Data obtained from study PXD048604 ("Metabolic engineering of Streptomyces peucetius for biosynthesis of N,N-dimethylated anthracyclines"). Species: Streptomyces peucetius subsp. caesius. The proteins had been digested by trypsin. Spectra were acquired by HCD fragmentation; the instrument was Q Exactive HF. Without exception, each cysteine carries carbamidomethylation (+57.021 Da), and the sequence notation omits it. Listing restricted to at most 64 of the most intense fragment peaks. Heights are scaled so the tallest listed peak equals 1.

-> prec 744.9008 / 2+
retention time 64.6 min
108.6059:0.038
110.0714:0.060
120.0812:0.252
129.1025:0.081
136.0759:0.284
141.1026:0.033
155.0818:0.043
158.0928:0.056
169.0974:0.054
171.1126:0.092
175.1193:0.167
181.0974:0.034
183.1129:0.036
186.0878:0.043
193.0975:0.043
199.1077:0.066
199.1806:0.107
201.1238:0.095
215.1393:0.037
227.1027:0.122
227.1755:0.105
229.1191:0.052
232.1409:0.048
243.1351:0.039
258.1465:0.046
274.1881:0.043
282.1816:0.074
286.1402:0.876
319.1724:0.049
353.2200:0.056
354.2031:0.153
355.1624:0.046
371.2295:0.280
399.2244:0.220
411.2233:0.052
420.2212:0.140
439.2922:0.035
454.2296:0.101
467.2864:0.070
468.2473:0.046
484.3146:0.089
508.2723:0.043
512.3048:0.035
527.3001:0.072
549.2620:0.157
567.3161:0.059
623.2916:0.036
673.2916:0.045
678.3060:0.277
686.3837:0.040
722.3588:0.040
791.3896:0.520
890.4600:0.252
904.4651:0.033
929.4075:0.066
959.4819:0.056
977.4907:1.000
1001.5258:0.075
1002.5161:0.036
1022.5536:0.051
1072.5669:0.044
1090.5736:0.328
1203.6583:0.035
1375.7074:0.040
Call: LGDLLSVLEETSGR, probability 0.99
Modified residues: none; Chemical formula: C63H109N17O24; Matched intensity: 69%; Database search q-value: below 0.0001; Protein: Aminopeptidase N (pepN, A0ABY6I5E3); Position in protein: 432-445; Residues whose order the peaks leave open: none
Interpreted peaks: 175.1193 -> y1 +R | 232.1409 -> y2 +G | 319.1724 -> y3 +S | 420.2212 -> y4 +T | 549.2620 -> y5 +E | 678.3060 -> y6 +E | 791.3896 -> y7 +L | 890.4600 -> y8 +V | 977.4907 -> y9 +S | 1090.5736 -> y10 +L | 1203.6583 -> y11 +L | 1375.7074 -> y13 +GD | 171.1126 -> b2 +LG | 286.1402 -> b3 +D | 399.2244 -> b4 +L | 512.3048 -> b5 +L | 158.0928 -> y1-17 | 959.4819 -> y9-18 | 1072.5669 -> y10-18 | 258.1465 -> a3 | 371.2295 -> a4 | 484.3146 -> a5 | 183.1129 -> int LS-18 | 199.1806 -> int LL-28 | 201.1238 -> int LS | 215.1393 -> int LE-28 | 227.1755 -> int LL | 229.1191 -> int DL | 243.1351 -> int LE